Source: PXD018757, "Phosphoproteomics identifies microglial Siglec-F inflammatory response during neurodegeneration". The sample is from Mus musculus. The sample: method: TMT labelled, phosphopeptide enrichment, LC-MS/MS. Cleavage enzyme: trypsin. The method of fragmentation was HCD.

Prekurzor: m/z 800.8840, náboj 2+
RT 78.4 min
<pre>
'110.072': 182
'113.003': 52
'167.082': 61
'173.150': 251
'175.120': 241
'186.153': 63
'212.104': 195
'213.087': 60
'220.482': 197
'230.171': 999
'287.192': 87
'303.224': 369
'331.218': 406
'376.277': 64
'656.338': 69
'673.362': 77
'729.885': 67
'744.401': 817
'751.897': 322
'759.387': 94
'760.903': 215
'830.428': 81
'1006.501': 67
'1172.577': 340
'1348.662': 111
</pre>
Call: [TMT6plex]-TPS[Phospho]FDAPNSLSR
Conf.: 0.90
Bonds covered: 5 of 11
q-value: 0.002
Residues whose order the peaks leave open: P2-S3, F4-D5, P7-S11
Assigned peaks: 175.120 [y1], 212.104 [internal PN], 230.171 [cleaved tag], 303.224 [a1], 331.218 [b1], 656.338 [y6-NH3], 673.362 [y6], 744.401 [y7], 751.897 [parent-H3PO4²⁺], 759.387 [b5-H3PO4], 830.428 [b6-H3PO4], 1006.501 [y9], 1172.577 [y11-H3PO4]